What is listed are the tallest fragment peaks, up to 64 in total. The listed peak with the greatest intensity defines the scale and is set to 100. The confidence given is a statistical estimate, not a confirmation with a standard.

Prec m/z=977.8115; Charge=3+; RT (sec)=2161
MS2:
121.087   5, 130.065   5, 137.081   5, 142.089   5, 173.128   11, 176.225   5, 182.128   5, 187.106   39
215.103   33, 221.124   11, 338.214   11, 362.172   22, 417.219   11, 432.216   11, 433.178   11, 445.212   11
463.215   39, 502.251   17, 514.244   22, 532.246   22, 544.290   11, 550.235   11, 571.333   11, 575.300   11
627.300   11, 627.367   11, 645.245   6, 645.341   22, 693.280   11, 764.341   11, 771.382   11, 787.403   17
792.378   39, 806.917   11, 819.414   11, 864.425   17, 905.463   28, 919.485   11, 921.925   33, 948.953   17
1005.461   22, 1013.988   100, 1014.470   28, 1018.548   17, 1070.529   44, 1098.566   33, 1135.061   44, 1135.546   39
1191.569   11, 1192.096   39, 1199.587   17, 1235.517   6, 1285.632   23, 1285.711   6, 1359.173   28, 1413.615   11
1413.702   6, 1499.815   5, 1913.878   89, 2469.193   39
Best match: DVFTSLELIADDNGELTPVDREPGSNK
Conf.: near certain, 99%
Not ruled out: -
Explained intensity: 63%
Bonds covered: 13 of 26
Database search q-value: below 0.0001
Measured neutral mass: 2930.413 Da
Order not fixed by the main ion series: D1-V2, D12-L16, P18-D20, R21-K27
Fragment matches:
1013.99  y19++
1913.88  y18
1070.53  y20++
1135.06  y21++
187.11  a2
463.22  b4
792.38  b7
2469.19  y23
215.10  b2
921.93  y17++
1098.57  y10
905.46  b8
1359.17  y25++
1285.63  y24++
362.17  b3
532.25  b5-H2O
1005.46  y19-NH3++
787.40  y7
864.43  y16++
1018.55  b9
1199.59  y11
445.21  b4-H2O
1191.57  y22++

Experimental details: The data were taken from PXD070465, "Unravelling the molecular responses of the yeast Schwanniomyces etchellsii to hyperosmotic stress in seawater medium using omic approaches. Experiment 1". Protease used: trypsin. These spectra were measured on TripleTOF 6600+.